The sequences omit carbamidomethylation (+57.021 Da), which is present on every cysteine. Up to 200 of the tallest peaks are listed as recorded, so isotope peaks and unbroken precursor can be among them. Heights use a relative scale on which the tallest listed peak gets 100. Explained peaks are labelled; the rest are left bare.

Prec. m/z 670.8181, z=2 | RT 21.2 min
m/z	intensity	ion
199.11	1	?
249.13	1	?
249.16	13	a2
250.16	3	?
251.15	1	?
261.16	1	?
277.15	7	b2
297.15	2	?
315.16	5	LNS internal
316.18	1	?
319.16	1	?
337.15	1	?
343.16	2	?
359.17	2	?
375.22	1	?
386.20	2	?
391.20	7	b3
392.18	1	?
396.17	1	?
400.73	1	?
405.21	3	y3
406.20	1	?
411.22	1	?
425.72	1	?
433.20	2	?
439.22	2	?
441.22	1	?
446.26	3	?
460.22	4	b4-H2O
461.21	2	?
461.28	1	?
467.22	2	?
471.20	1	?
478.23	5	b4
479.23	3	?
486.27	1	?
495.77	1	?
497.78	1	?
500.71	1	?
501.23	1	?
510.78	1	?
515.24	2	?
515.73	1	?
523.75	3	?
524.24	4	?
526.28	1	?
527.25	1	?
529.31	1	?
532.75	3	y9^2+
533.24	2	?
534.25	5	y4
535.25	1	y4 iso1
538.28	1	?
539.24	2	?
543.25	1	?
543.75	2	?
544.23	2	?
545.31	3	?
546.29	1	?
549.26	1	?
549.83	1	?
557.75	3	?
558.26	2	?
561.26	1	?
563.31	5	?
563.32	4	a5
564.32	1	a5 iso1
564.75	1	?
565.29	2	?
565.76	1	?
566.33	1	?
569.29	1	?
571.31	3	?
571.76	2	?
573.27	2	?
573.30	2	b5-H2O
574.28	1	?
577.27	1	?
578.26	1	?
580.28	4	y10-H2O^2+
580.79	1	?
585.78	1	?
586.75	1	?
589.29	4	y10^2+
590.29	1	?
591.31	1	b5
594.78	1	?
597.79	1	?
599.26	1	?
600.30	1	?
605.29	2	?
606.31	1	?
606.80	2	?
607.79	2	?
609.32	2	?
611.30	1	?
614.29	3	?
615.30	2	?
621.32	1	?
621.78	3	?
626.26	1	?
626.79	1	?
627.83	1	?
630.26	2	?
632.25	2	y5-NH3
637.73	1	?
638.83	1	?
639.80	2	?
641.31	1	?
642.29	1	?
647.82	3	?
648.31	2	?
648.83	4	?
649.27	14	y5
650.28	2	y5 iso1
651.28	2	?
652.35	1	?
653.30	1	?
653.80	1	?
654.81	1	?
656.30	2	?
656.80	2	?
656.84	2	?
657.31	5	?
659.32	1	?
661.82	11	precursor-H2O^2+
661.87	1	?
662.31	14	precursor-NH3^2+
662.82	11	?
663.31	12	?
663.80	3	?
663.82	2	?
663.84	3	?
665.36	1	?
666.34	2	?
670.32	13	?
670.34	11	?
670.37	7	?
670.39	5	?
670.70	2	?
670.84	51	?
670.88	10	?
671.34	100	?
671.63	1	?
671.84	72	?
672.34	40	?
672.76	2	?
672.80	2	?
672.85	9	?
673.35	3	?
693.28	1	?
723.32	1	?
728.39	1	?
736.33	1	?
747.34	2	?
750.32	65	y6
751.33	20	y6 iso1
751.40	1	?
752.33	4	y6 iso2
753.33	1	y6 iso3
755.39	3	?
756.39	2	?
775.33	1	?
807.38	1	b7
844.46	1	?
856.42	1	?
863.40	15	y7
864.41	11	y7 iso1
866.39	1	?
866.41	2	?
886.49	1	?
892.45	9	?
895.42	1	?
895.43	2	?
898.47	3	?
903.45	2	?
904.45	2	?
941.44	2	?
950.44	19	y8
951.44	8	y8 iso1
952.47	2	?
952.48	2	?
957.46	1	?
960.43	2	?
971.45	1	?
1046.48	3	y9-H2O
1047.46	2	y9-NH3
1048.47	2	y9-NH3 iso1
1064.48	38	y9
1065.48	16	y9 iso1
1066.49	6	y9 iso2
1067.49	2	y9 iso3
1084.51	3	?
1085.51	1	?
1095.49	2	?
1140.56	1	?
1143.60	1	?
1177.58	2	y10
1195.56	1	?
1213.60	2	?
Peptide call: YLNSITDETER (near certain)
Modified residues: none
Molecular formula: C56H89N15O23
Calculated mass: 1339.6256 Da
Cleavages seen: 8 of 10
Neutral mass: 1339.622 Da
Residues whose order the peaks leave open: T9-R11

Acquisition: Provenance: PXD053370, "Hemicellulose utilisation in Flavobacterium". The specimen is from Flavobacterium sp. F52. Enzyme used for proteolysis: trypsin. Instrument = Orbitrap Fusion.